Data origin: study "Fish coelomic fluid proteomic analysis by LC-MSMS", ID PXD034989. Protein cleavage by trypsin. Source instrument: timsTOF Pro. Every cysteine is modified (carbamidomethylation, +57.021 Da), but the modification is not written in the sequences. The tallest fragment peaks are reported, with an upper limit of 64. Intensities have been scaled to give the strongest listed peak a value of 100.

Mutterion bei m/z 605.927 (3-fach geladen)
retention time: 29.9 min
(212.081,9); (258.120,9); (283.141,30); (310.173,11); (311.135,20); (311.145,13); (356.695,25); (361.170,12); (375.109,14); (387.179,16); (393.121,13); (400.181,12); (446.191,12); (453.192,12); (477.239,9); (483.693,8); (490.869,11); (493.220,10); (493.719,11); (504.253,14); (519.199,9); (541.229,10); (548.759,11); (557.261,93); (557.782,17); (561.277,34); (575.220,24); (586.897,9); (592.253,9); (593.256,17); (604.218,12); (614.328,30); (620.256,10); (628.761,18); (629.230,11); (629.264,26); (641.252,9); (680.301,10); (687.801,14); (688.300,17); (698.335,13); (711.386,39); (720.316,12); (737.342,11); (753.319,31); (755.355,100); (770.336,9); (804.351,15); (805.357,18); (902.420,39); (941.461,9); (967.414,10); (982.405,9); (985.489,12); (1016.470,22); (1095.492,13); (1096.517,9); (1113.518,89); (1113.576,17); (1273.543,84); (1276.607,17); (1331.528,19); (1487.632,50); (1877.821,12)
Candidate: YFMTCPNFGHGGHYK (near certain, 99%)
Modified residues: only the fixed ones
Formula: C83H110N22O21S2
Calculated monoisotopic mass: 1814.7657 Da
Cleavages seen: 11 of 14
Protein: Hemopexin (hpxb, A0A8D0ARE1)
Residues: 241-255
Precursor neutral mass: 1814.759 Da
Order not shown by the fragments: Y1-F2, G12-H13, Y14-K15
Ion assignments:
(212.081,9) = n/a; (258.120,9) = n/a; (283.141,30) = a2; (310.173,11) = y2; (311.135,20) = b2; (311.145,13) = n/a; (356.695,25) = n/a; (361.170,12) = n/a; (375.109,14) = n/a; (387.179,16) = n/a; (393.121,13) = int. MTC; (400.181,12) = n/a; (446.191,12) = n/a; (453.192,12) = n/a; (477.239,9) = n/a; (483.693,8) = n/a; (490.869,11) = n/a; (493.220,10) = n/a; (493.719,11) = n/a; (504.253,14) = y4; (519.199,9) = int. CPNF; (541.229,10) = n/a; (548.759,11) = n/a; (557.261,93) = y10^2; (557.782,17) = n/a; (561.277,34) = y5; (575.220,24) = n/a; (586.897,9) = n/a; (592.253,9) = n/a; (593.256,17) = n/a; (604.218,12) = n/a; (614.328,30) = n/a; (620.256,10) = n/a; (628.761,18) = y11-NH3^2; (629.230,11) = n/a; (629.264,26) = y11-NH3^2 iso1; (641.252,9) = n/a; (680.301,10) = n/a; (687.801,14) = y12^2; (688.300,17) = y12^2 iso1; (698.335,13) = y6; (711.386,39) = n/a; (720.316,12) = n/a; (737.342,11) = n/a; (753.319,31) = y13^2; (755.355,100) = y7; (770.336,9) = n/a; (804.351,15) = n/a; (805.357,18) = n/a; (902.420,39) = y8; (941.461,9) = n/a; (967.414,10) = n/a; (982.405,9) = n/a; (985.489,12) = n/a; (1016.470,22) = y9; (1095.492,13) = n/a; (1096.517,9) = n/a; (1113.518,89) = y10; (1113.576,17) = n/a; (1273.543,84) = y11; (1276.607,17) = n/a; (1331.528,19) = n/a; (1487.632,50) = y13-H2O; (1877.821,12) = n/a